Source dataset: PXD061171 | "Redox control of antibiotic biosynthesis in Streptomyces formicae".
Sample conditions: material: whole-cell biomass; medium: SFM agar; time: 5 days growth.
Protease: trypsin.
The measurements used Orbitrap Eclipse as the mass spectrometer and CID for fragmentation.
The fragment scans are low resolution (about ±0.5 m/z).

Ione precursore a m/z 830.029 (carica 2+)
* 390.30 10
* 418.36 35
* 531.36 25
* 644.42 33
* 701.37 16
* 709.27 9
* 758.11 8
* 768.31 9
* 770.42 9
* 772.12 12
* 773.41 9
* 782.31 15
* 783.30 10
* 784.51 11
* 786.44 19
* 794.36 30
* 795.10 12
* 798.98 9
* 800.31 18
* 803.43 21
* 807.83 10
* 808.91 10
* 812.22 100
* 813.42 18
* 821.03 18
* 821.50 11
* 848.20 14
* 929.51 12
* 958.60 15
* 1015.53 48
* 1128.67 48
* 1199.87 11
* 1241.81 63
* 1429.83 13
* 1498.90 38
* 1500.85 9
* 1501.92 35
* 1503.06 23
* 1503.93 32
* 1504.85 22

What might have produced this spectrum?
(+304.21)-LLLGSGIIQLATR
Confidence: almost certain

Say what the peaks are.
701.37 = y(6), 1015.53 = y(10), 1128.67 = y(11), 1241.81 = y(12), 418.36 = b(1), 531.36 = b(2), 644.42 = b(3), 1199.87 = b(9), 770.42 = b(5)-H2O, 390.30 = a(1), 958.60 = y(9) or b(7), 821.03 = prec-H2O++

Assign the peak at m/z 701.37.
For m/z 701.37, the assignment is y(6): the last 6 residues (IQLATR), charge 1+.